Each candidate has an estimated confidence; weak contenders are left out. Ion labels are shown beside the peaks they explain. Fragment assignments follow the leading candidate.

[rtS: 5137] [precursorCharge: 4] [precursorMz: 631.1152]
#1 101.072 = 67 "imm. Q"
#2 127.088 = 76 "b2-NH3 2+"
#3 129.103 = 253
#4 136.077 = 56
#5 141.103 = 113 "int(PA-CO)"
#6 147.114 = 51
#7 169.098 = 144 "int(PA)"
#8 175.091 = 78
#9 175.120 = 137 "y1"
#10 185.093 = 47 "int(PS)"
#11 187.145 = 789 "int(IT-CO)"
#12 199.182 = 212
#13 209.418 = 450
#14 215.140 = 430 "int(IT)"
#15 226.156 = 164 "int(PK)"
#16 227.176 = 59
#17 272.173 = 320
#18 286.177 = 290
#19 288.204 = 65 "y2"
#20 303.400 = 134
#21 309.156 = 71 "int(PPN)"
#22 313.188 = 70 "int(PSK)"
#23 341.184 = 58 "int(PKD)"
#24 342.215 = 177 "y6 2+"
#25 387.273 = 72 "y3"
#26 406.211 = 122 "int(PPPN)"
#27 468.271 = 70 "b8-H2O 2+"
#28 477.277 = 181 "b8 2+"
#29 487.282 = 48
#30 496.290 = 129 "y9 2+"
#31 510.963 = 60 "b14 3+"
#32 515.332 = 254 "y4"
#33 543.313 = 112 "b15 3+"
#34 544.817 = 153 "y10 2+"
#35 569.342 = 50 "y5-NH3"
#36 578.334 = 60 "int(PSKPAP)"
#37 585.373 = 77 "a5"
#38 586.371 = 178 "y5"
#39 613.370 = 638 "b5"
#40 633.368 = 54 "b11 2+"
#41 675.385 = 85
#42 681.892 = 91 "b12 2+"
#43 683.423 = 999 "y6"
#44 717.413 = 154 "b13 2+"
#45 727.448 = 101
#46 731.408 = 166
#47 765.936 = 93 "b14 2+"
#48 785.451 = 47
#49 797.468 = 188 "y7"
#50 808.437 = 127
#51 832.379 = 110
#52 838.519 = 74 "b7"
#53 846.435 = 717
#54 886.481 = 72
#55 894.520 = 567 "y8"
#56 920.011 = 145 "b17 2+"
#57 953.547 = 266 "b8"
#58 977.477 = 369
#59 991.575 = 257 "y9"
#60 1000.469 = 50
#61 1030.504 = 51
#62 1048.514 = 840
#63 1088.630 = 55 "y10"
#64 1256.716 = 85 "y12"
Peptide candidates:
1) LRITEPKDPSKPAPPPNPAQVLR	99%
Mods: none | Formula: C113H189N33O32 | Theoretical neutral mass: 2520.4176 Da | Mass error: +5.6 ppm | Explained intensity: 62% | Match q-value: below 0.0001

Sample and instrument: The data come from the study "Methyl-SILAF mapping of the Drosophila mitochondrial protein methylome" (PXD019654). Sample organism: Drosophila melanogaster. Digestion was done with trypsin. The experiment used HCD for fragmentation.